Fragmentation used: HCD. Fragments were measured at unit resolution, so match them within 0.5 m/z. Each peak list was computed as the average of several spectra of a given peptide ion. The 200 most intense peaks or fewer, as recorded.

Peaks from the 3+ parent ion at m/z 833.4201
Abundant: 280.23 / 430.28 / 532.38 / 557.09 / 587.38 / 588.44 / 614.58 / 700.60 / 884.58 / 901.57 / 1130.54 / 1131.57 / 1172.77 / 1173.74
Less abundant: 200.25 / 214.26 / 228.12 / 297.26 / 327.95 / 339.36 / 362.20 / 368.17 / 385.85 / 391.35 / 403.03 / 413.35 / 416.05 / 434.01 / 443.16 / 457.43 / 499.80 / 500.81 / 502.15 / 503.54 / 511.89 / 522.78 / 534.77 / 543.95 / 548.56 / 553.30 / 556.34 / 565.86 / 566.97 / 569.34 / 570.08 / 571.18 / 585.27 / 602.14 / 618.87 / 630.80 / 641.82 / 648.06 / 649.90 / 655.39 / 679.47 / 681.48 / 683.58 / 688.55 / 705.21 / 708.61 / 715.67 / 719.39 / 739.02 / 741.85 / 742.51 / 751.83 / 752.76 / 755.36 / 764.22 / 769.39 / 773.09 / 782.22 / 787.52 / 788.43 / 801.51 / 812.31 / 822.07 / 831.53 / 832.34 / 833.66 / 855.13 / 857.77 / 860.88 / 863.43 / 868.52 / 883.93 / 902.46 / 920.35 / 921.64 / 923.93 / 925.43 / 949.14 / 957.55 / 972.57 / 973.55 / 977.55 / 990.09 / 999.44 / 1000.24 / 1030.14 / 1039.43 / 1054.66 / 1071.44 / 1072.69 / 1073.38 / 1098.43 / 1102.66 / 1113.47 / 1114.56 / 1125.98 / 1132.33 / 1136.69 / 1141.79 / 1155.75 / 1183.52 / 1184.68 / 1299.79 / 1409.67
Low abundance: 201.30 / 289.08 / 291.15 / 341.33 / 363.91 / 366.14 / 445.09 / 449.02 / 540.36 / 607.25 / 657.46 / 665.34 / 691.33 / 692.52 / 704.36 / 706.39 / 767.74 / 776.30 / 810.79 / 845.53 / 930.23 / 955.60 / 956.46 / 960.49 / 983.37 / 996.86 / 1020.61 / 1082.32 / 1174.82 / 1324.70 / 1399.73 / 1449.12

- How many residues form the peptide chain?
  A total of 24 residues.

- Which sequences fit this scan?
  MSQTVHFQGNPVTVANSIPQAGSK (high)

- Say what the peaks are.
  y3 291.15, y4 362.20, b4-H2O 430.28, b10(2+) 565.86, y6-H2O 569.34, y6 587.38, y6 13C 588.44, b11(2+) 614.58, y7 700.60, b14(2+) 764.22, y8-H2O 769.39, y8 787.52, y9-NH3 884.58, y9 901.57, y9 13C 902.46, y10 972.57, y10 13C 973.55, b9-NH3 999.44, y11-NH3 1054.66, b10-NH3 1113.47, b10-NH3 13C 1114.56, b10 1130.54, b10 13C 1131.57, y12 1172.77, y12 13C 1173.74

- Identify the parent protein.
  Thiol peroxidase (tpx, P0A862), residues 1 to 24.

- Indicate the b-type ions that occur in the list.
  b10, b11 and b14.